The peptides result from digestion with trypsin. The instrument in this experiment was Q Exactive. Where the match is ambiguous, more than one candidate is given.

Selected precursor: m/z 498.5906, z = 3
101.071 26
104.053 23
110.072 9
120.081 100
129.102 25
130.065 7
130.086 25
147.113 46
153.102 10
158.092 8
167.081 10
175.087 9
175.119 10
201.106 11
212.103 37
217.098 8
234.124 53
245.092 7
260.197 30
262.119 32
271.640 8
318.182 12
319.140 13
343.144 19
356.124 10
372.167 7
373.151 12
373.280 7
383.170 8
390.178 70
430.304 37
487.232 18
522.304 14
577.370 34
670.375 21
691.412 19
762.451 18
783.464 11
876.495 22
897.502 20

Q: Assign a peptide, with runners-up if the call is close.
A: NFQPMNANFGLLK [confident, 99%]

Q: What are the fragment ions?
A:
- immonium F, 120.081
- b3, 390.178
- a2, 234.124
- y1, 147.113
- y4, 430.304
- y5, 577.370
- b2, 262.119
- y2, 260.197
- immonium Q, 101.071
- y1-NH3, 130.086
- y1-H2O, 129.102
- immonium M, 104.053
- y8, 876.495
- internal-PMN, 343.144
- y6, 691.412
- y7, 762.451
- b4, 487.232
- internal-NFG, 319.140
- internal-FGL, 318.182
- b3-NH3, 373.151
- b3-H2O, 372.167
- y3, 373.280
- b2-NH3, 245.092

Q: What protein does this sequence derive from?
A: Methylenetetrahydrofolate--tRNA-(uracil-5-)-methyltransferase TrmFO (trmFO, P39815), residues 392 to 404.